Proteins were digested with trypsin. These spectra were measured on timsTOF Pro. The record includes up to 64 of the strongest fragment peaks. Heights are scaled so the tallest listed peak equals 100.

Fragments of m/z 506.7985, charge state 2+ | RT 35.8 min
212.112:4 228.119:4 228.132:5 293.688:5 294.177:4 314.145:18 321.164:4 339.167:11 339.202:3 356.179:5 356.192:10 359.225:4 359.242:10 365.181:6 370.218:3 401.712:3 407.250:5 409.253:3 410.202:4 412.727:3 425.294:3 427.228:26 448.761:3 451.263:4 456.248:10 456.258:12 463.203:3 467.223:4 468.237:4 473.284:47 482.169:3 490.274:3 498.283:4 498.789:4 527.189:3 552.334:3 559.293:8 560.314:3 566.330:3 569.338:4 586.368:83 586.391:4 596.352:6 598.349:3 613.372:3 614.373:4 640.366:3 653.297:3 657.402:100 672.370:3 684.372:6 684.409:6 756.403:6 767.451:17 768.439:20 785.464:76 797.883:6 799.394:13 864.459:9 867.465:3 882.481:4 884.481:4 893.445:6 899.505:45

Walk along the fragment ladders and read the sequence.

Neutral mass 1011.582 Da (precursor m/z 506.7985, 2+).

Stepping through the y ions from the C-terminus, beginning from water plus a proton (19.018):
y? 359.242: +340.224 = unidentified residues
y? 473.284: +114.042 = N
y? 586.368: +113.084 = L/I
y? 657.402: +71.034 = A
y? 785.464: +128.062 = Q
y? 899.505: +114.041 = N
Beyond the last y ion, up to the whole peptide (MH+): 113.08 = L/I

b series, N-terminal residue first, counted from a proton (1.007):
b2 228.132: +227.125 = a gap, perhaps A + R, or L/I + N, or Q + V
b3 356.192: +128.060 = Q
b4 427.228: +71.036 = A

So far the sequence reads LNQALN{340.224}, with masses in place of the unread parts. Each L may be isoleucine.

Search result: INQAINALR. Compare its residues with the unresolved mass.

ALR accounts for the 340.224 gap (calc. 340.222).
Whole peptide: calculated 1011.583 Da, measured 1011.582.

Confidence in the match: 0.99
Interpreted peaks: 359.242 y3 | 473.284 y4 | 586.368 y5 | 293.688 y5²⁺ | 657.402 y6 | 785.464 y7 | 899.505 y8 | 228.132 b2 | 356.192 b3 | 427.228 b4 | 456.258 y4-NH3 | 569.338 y5-NH3 | 640.366 y6-NH3 | 768.439 y7-NH3 | 882.481 y8-NH3 | 339.167 b3-NH3 | 410.202 b4-NH3 | 498.283 precursor-NH3²⁺ | 314.145 internal NQA | 498.789 precursor-NH3²⁺ M+1